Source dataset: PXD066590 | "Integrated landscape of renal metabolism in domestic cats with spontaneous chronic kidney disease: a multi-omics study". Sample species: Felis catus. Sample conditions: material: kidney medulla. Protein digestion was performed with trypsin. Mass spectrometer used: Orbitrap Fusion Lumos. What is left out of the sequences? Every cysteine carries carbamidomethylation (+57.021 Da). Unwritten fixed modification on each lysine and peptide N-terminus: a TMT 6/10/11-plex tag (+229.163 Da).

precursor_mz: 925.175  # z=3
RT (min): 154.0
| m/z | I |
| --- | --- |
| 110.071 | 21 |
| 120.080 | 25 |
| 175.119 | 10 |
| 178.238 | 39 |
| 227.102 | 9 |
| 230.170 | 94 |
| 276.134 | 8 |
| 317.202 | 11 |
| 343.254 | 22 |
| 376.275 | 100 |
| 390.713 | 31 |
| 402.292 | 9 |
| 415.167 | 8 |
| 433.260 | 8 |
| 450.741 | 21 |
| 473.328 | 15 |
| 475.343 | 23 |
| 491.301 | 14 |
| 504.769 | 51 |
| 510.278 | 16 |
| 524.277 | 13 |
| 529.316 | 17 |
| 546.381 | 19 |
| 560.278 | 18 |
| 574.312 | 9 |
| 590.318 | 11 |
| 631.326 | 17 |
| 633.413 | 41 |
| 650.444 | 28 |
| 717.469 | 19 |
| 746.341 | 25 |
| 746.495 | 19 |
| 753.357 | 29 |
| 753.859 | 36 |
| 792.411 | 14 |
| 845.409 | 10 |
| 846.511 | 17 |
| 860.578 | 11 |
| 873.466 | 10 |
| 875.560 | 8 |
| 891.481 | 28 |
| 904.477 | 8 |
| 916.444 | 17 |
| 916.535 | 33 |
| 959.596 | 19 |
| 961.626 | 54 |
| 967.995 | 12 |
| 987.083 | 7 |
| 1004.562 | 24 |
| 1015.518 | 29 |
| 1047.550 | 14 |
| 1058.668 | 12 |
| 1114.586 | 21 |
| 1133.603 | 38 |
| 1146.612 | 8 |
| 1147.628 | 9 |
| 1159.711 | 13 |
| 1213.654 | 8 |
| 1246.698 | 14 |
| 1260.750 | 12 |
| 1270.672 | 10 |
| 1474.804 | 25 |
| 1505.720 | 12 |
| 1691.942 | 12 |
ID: LPPLPLTPGMEGAGVVVAVGEGVNDR, probability 99%
Protein's organism: Felis catus
Measured neutral mass: 2772.503 Da
Fragment matches: y1 (175.119), cleaved tag (230.170), b1 (343.254), y5 (560.278), b4 (650.444), y7 (746.341), y8 (845.409), b6 (860.578), y9 (916.444), b7 (961.626), y10 (1015.518), y11 (1114.586), y12 (1213.654), y13 (1270.672)